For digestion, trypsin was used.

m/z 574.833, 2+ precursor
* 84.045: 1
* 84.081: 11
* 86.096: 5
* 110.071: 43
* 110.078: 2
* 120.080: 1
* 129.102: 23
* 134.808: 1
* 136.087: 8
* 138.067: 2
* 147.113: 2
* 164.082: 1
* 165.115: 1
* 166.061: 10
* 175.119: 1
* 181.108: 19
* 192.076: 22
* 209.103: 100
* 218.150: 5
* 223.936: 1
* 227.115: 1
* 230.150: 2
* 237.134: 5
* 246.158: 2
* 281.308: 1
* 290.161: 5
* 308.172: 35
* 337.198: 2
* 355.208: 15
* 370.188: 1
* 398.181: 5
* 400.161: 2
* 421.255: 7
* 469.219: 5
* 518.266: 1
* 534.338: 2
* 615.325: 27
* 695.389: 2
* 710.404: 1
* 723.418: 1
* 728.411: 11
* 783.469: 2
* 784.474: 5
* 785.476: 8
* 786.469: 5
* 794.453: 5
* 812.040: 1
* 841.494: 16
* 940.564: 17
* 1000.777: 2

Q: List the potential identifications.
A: AHVILPYHAK
Match probability: 0.99
Runners-up: none close

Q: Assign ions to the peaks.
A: 84.081: immonium K-NH3, 86.096: immonium L/I, 110.071: immonium H, 129.102: y1-H2O, 147.113: y1, 181.108: a2, 209.103: b2, 218.150: y2, 237.134: int HV, 290.161: b3-H2O, 308.172: b3, 337.198: y3-H2O, 355.208: y3, 398.181: int PYH, 421.255: b4, 469.219: int PYHA, 518.266: y4, 534.338: b5, 615.325: y5, 728.411: y6, 794.453: b7, 841.494: y7, 940.564: y8

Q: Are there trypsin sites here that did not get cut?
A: Missed sites: 0.

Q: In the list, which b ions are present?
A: b2, b3, b4, b5 and b7.

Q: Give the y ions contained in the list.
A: y1, y2, y3, y4, y5, y6, y7 and y8.

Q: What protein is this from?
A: Adenylosuccinate synthetase (purA, P56137, Helicobacter pylori), residues 98 to 107.